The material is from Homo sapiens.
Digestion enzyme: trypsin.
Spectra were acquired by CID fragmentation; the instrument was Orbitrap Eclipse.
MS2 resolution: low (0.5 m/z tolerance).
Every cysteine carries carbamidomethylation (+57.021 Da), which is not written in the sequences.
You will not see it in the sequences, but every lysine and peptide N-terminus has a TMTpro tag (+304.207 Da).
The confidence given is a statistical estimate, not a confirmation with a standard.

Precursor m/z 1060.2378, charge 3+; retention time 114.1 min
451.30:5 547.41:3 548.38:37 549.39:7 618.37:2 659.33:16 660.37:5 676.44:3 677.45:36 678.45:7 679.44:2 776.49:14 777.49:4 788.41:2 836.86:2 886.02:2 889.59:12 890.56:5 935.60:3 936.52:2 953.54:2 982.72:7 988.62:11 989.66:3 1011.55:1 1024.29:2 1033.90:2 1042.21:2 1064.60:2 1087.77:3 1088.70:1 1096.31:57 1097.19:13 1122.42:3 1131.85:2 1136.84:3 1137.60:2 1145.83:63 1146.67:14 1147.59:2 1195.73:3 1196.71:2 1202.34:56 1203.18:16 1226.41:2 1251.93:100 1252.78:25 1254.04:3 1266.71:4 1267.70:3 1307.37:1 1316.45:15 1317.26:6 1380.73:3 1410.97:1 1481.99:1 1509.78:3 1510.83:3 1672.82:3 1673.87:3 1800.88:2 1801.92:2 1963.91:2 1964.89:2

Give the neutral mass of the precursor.
3177.692 Da [(m/z − 1.00728) × 3].

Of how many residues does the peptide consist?
The peptide has 21 residues.

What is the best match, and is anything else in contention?
LEQLFEMADQYQYQVVLVEPK
Chance of being right: 99%

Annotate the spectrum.
m/z 451.30: y1
m/z 548.38: y2
m/z 677.45: y3
m/z 776.49: y4
m/z 889.59: y5
m/z 988.62: y6
m/z 1087.77: y7
m/z 547.41: b2
m/z 788.41: b4
m/z 935.60: b5
m/z 1064.60: b6
m/z 1195.73: b7
m/z 1266.71: b8
m/z 1509.78: b10
m/z 1672.82: b11
m/z 1800.88: b12
m/z 1963.91: b13
m/z 982.72: b13++
m/z 1096.31: b15++
m/z 1145.83: b16++
m/z 1202.34: b17++
m/z 1251.93: b18++
m/z 1316.45: b19++
m/z 659.33: y3-H2O
m/z 549.39: y2 13C
m/z 678.45: y3 13C
m/z 777.49: y4 13C
m/z 936.52: b5 13C
m/z 989.66: y6 13C
m/z 1088.70: y7 13C
m/z 1196.71: b7 13C
m/z 1267.70: b8 13C
m/z 1510.83: b10 13C
m/z 1673.87: b11 13C
m/z 1801.92: b12 13C
m/z 1964.89: b13 13C